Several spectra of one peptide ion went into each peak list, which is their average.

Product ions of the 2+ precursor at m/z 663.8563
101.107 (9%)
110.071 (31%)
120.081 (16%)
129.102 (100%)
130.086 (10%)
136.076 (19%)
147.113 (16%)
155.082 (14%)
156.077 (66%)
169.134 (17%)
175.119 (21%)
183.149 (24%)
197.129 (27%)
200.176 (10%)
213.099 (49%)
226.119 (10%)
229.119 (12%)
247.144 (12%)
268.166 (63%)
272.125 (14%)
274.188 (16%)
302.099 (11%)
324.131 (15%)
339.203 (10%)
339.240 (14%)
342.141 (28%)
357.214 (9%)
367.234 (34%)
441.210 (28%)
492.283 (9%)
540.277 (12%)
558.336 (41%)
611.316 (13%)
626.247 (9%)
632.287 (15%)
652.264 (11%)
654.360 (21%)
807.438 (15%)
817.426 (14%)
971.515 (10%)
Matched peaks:
101.11  a1
110.07  Imm-H
136.08  Imm-Y
156.08  y1
200.18  a2
213.10  y2
268.17  int(PVA)
324.13  y3-H2O
339.20  b3-H2O
342.14  y3
357.21  b3
367.23  int(PVAV)
441.21  y4
540.28  y5
611.32  y6
807.44  y8
Candidate peptides:
  KVEYPVAVVEGH (confidence 99%)
PTMs: none
Intensity explained: 47%
Bonds covered: 8 of 11
Protein: Molybdate-binding protein ModA (modA, P37329)
Residues: 217-228
Organism: Escherichia coli

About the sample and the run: The biological source of the sample is Escherichia coli. These are HCD spectra.